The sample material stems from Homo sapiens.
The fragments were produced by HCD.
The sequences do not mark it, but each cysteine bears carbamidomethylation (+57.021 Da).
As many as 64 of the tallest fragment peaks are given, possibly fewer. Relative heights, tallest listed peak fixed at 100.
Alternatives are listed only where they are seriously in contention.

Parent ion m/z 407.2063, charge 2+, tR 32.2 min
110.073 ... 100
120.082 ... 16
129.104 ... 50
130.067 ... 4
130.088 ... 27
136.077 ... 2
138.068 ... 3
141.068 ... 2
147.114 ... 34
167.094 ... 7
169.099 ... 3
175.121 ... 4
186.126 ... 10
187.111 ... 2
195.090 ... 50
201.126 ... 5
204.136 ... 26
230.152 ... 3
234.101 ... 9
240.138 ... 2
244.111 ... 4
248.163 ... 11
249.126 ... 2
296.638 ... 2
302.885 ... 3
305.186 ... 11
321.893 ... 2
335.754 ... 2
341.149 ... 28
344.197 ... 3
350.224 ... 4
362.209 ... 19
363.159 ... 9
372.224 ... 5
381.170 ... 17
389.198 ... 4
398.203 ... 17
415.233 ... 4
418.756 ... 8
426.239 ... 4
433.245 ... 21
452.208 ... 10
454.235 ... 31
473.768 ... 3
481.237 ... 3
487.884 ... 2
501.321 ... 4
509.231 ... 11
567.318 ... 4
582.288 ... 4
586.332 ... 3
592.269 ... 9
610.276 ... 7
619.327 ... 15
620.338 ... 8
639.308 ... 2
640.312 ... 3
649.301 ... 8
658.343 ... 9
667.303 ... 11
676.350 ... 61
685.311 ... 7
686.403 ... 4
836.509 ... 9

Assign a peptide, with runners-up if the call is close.
#1 HGWAGTGK (prob. 99%)

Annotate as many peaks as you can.
110.073 Imm-H | 129.104 y1-H2O | 130.088 y1-NH3 | 147.114 y1 | 167.094 a2 | 186.126 y2-H2O | 187.111 y2-NH3 | 195.090 b2 | 204.136 y2 | 244.111 GW internal | 296.638 b6-H2O²⁺ | 305.186 y3 | 344.197 y4-H2O | 362.209 y4 | 363.159 b3-H2O | 381.170 b3 | 398.203 p-H2O²⁺ | 415.233 y5-H2O | 433.245 y5 | 452.208 b4 | 481.237 a5 | 509.231 b5 | 582.288 a6 | 592.269 b6-H2O | 610.276 b6 | 619.327 y6 | 639.308 a7 | 658.343 y7-H2O | 667.303 b7 | 676.350 y7

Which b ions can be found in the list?
b2, b3, b4, b5, b6 and b7.

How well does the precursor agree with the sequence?
Theoretical m/z = 407.2037, thus error = +6.3 ppm.

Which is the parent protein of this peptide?
Torsin-1B (TOR1B, O14657), residues 108 to 115.